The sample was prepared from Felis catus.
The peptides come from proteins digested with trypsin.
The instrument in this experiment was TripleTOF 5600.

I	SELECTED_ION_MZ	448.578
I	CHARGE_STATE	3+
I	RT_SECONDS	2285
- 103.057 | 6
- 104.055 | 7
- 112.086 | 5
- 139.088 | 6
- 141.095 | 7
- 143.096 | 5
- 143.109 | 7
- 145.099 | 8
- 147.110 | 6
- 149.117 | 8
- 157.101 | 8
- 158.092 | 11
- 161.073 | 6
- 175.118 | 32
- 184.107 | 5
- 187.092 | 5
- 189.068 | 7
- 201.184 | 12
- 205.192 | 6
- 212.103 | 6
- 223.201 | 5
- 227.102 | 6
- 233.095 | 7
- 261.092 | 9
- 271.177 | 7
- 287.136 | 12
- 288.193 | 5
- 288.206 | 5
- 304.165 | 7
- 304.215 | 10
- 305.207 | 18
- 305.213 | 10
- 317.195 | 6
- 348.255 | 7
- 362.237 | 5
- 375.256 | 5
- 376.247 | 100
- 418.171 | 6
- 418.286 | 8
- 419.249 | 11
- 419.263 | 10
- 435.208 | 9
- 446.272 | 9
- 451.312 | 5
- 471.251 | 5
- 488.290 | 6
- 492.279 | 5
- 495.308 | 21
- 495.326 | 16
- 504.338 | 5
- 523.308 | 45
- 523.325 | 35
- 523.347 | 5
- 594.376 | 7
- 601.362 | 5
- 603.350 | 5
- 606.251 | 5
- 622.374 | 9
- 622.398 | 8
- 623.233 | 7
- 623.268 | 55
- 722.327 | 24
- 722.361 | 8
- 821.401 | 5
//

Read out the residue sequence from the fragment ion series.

With a charge of 3+, the precursor at m/z 448.578 amounts to 1342.712 Da as a neutral molecule.

y series, reading in from the C-terminus, initial value water plus a proton (19.018):
y1 175.118: +156.100 = R
y2 304.165: +129.047 = E
y3 435.208: +131.043 = M
y5 623.268: +188.060 = a gap that may be G + M, or S + T (this step gives no order)
y6 722.327: +99.059 = V
y7 821.401: +99.074 = V
Subtract the last y ion from the whole peptide (MH+): 522.32 = a gap that may be A + F, after taking off the terminal +304.21 (this step gives no order)

Stepping through the b ions from the N-terminus, beginning from a proton (1.007):
b1 376.247: +375.240 = A with the terminal +304.21
b2 523.325: +147.078 = F
b3 622.398: +99.073 = V

Putting the steps together: [+304.2054]-AFVV[gap 188.060]MER. This is not a full sequence.

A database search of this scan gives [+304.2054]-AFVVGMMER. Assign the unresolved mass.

GM accounts for the 188.060 gap (calc. 188.062).
Total: 1342.704 Da calculated, 1342.712 Da from the precursor.

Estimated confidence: probable, 90%
Ion assignments: y1 at 175.118; y2 at 304.165; y3 at 435.208; y5 at 623.268; y6 at 722.327; y7 at 821.401; b1 at 376.247; b2 at 523.325; b3 at 622.398; y1-17 at 158.092; y2-17 at 287.136; y3-17 at 418.171; y5-17 at 606.251; a1 at 348.255; a2 at 495.326; int. GM at 189.068; int. ME-28 at 233.095; int. ME at 261.092; imm(M) at 104.055; imm(R-17) at 112.086; intact tag at 305.213